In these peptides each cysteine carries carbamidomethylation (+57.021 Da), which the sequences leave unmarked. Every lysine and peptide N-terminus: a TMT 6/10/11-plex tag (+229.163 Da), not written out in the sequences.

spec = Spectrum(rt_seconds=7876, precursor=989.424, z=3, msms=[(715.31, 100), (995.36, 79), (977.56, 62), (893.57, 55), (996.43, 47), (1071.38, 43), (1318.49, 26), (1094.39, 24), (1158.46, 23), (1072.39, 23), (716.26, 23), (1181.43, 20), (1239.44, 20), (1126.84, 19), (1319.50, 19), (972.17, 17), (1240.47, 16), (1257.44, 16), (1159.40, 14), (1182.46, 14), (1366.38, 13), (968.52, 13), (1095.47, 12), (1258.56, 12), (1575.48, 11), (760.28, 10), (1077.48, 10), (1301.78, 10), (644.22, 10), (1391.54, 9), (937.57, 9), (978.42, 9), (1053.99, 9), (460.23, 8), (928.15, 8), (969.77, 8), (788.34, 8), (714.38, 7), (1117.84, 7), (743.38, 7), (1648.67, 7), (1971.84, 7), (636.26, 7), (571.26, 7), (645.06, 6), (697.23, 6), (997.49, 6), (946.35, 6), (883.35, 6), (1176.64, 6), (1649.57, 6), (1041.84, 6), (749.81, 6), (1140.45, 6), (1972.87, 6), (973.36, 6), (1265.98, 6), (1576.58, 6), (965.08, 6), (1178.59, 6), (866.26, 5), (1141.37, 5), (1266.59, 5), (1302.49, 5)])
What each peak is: 995.36 y9, 1094.39 y10, 1181.43 y11, 1391.54 y13, 1648.67 y15, 460.23 b2, 644.22 b4, 715.31 b5, 1071.38 b8, 1158.46 b9, 1318.49 b10, 1575.48 b12, 788.34 b12++, 893.57 b14++, 1971.84 b16, 1265.98 b21++, 1301.78 b22++, 1366.38 b23++, 1302.49 y24-H2O++, 1140.45 b9-H2O, 977.56 b16-H2O++, 1257.44 b21-H2O++ or b21-NH3++, 716.26 b5 13C, 996.43 y9 13C, 1072.39 b8 13C, 1095.47 y10 13C, 1159.40 b9 13C, 1182.46 y11 13C, 1319.50 b10 13C, 1576.58 b12 13C, 1649.57 y15 13C, 1972.87 b16 13C
Match: DDPSAPCVSCPCPLSVPSNNFAEGC
Reliability: 99%
Modifications: only the fixed ones; Formula: C119[13C]4H189N32[15N]O44S4; Monoisotopic mass: 2965.2554 Da; Intensity explained: 72%; Backbone bonds with an ion: 13 of 24; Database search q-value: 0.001; Protein match: Laminin subunit alpha-5 (LAMA5, O15230); Protein positions: 1904-1928; Protein's organism: Homo sapiens; Measured neutral mass: 2965.250 Da; Order taken from the database: D1-D2, P3-S4, P6-V8, P11-C12, P13-L14, P17-F21, G24-C25

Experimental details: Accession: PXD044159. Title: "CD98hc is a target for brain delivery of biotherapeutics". Species of origin: Homo sapiens. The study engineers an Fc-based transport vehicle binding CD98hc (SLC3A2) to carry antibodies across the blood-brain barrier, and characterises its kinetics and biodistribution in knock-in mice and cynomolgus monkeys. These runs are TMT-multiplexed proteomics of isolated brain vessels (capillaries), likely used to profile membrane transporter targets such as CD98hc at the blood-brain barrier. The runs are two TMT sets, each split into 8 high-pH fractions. Proteins were proteolysed with trypsin. Instrument and fragmentation method: Orbitrap Fusion, CID. Low-resolution MS/MS; allow 0.5 m/z on fragment masses.